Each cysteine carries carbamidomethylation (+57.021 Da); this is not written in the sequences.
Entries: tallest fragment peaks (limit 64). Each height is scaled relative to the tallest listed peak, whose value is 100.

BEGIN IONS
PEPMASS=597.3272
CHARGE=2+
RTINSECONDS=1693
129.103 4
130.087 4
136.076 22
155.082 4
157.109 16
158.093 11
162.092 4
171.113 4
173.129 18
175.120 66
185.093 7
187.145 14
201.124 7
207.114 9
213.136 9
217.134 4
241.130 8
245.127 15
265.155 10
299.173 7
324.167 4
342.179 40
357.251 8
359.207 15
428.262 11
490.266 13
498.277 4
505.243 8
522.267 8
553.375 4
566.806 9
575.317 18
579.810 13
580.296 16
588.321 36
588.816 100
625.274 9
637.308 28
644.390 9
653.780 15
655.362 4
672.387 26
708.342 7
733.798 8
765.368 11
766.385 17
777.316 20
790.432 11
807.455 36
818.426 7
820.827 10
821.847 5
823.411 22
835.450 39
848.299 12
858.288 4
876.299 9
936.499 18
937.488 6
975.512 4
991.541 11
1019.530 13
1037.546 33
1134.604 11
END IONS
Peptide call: RTLGPFYPSR
ID confidence: 99%
Modifications: none
Elemental formula: C55H84N16O14
Calculated mass: 1192.6353 Da
Matched intensity: 63%
Backbone bonds with an ion: 7 of 9
Taxon: Homo sapiens
Order not fixed by the main ion series: P5-F6, P8-S9
Assigned peaks:
imm(Y) 136.076
GP internal 155.082
y(1)-H2O 157.109
y(1)-NH3 158.093
LG internal 171.113
y(1) 175.120
PS internal 185.093
b(2)-NH3 241.130
y(2)-NH3 245.127
y(3)-NH3 342.179
y(3) 359.207
b(4) 428.262
y(4)-NH3 505.243
y(4) 522.267
p-H2O++ 588.321
p-NH3++ 588.816
a(6) 644.390
b(6)-NH3 655.362
b(6) 672.387
y(6) 766.385
a(7) 807.455
b(7)-NH3 818.426
y(7) 823.411
b(7) 835.450
y(8) 936.499
a(9) 991.541
b(9) 1019.530
y(9) 1037.546

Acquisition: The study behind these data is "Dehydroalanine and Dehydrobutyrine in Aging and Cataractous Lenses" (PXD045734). The sample was prepared from Homo sapiens. Recorded for this sample: material: lens fiber cells; extract: urea-insoluble fraction. Proteins were digested with trypsin. The fragmentation method was HCD, and the measurements were made on Q Exactive.